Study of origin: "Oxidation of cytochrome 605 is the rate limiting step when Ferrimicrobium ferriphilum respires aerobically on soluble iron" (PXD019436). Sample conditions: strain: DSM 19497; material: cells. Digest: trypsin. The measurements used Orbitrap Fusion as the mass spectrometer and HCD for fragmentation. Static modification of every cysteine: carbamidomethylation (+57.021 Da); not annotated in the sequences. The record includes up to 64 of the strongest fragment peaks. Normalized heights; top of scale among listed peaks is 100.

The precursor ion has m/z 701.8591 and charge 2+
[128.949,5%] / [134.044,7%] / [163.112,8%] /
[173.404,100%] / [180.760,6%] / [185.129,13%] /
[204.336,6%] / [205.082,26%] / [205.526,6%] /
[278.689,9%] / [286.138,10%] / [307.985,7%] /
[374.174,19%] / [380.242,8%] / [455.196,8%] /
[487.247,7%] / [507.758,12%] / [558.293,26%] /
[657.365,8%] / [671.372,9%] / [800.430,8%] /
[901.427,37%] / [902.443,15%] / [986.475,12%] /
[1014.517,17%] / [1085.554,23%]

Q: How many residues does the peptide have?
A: It contains 13 residues.

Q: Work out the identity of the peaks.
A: 901.427 = b8 | 558.293 = int(PFEIA) | 205.082 = y2 | 1085.554 = b10 | 374.174 = int(EPF) | 1014.517 = b9 | 986.475 = y9-H2O | 286.138 = b3 | 671.372 = int(PFEIAI) | 134.044 = y1

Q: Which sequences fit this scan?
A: {"VADLEPFEIAIAD": "99%"}

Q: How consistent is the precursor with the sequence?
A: theoretical_mz=701.8587; error=+0.6 ppm.